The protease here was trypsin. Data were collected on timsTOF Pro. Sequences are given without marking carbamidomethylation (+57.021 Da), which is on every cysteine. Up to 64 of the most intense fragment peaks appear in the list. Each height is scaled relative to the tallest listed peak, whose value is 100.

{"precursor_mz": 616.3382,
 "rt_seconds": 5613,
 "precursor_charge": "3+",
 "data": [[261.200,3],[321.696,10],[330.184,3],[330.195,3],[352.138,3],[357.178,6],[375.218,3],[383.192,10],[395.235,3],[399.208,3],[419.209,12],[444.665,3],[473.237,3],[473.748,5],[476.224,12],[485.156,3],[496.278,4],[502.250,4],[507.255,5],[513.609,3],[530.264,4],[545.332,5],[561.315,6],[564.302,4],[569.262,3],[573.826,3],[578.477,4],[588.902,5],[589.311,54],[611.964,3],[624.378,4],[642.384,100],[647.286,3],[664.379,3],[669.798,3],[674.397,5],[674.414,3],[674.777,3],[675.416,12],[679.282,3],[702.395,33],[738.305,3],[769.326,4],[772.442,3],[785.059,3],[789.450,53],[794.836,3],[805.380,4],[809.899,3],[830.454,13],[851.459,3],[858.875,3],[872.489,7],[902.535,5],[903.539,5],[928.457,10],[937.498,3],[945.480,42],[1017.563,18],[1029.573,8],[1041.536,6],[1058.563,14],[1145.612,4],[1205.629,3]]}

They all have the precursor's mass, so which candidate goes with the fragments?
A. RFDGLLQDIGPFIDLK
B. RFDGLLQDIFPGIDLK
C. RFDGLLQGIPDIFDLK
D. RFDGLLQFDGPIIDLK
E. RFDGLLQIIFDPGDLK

Answer: B
b and y ions matched: 14 for A, 18 for B, 8 for C, 8 for D and 8 for E.

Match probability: 99%
Labelled peaks:
y6(2+)	321.696
internal LQD	357.178
y3	375.218
internal PGID	383.192
y7(2+)	395.235
b3	419.209
b8(2+)	473.237
b4	476.224
internal PGIDL	496.278
y5	545.332
a5	561.315
y10-H2O(2+)	564.302
b5	589.311
y6-H2O	624.378
y6	642.384
a6	674.397
b6	702.395
y7	789.450
b7	830.454
y8	902.535
y8+i	903.539
b8-NH3	928.457
b8	945.480
y9	1017.563
b9-NH3	1041.536
b9	1058.563
y10	1145.612
b10	1205.629